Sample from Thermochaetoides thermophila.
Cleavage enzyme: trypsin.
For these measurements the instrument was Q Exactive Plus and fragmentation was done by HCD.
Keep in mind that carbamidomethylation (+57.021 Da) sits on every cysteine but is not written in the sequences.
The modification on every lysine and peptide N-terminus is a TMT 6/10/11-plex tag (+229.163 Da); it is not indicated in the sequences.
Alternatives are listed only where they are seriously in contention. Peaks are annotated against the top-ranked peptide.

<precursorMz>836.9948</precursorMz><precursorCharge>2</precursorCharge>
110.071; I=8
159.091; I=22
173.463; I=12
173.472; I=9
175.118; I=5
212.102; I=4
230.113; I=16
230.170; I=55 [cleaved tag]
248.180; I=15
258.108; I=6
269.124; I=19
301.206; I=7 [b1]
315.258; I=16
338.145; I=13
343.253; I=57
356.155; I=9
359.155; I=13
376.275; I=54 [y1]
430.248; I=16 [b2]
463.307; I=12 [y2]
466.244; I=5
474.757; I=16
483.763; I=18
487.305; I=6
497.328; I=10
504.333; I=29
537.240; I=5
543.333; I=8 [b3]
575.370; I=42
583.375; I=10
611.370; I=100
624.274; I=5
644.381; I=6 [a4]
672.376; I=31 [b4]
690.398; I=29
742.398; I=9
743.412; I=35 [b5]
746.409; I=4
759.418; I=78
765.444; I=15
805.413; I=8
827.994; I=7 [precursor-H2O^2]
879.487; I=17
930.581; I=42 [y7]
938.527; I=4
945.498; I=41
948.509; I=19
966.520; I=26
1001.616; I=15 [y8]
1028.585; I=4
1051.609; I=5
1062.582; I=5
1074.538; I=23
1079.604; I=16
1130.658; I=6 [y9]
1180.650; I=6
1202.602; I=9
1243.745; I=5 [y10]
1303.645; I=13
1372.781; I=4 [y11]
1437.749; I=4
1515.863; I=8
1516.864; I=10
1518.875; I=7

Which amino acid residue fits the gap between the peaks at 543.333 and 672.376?
Taking the difference yields 129.043, in agreement with glutamate (E), residue mass 129.043.

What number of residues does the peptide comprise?
12 residues in total.

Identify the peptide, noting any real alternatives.
AELEAPGSLLSK
Estimated probability: 0.99

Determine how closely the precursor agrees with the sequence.
With a calculated m/z of 836.9979, the error comes to -3.7 ppm.